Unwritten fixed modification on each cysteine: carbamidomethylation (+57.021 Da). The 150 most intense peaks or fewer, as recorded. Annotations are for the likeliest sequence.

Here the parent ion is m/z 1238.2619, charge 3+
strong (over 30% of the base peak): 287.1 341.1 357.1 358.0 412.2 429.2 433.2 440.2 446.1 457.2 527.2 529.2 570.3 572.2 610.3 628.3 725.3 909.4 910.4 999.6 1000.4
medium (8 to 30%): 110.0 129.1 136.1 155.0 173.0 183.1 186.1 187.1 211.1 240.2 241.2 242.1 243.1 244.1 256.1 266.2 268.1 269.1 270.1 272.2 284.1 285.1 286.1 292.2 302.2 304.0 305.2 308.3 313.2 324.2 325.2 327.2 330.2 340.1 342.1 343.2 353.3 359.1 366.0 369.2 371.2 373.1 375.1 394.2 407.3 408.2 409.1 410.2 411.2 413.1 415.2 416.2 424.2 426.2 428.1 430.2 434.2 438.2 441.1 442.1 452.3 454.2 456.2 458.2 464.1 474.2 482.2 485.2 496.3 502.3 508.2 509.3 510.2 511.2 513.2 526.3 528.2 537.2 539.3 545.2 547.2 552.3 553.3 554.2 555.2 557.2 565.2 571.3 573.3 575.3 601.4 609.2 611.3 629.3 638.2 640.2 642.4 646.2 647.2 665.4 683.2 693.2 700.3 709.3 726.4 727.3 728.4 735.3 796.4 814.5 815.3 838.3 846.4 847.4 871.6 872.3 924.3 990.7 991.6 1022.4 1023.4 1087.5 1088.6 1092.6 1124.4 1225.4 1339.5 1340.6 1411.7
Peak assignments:
- y4, 433.2
- y5 +H, 570.3
- y7 +LI, 796.4
- y9 +YQ, 1087.5
- b2 +N[Deamidated]G, 173.0
- b3 +N, 287.1
- b4 +A, 358.0
- b5 +V, 457.2
- b6 +D, 572.2
- b7 +Y, 735.3
- y4-H2O, 415.2
- y4-NH3, 416.2
- y5-H2O, 552.3
- y6-H2O, 665.4
- b2-H2O, 155.0
- b4-H2O, 340.1
- b4-NH3, 341.1
- b6-H2O, 554.2
- a5, 429.2
- imm. H, 110.0
- imm. Y, 136.1
- b4 isotope, 359.1
- y5 isotope, 571.3
- b6 isotope, 573.3
Peptide matches: {"N[Deamidated]GNAVDYQTGPIIWGEPGTNGQHAFYQLIHQGTK": "favoured", "NGN[Deamidated]AVDYQTGPIIWGEPGTNGQHAFYQLIHQGTK": "outside chance"}

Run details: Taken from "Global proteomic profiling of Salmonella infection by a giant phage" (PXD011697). Sample species: Salmonella phage SPN3US. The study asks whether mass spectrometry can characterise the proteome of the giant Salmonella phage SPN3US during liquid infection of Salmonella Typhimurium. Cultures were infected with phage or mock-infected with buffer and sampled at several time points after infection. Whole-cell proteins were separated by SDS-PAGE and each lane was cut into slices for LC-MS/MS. Proteolysis was carried out with trypsin. Data acquired on Orbitrap Fusion Lumos. Low-resolution MS/MS; allow 0.5 m/z on fragment masses.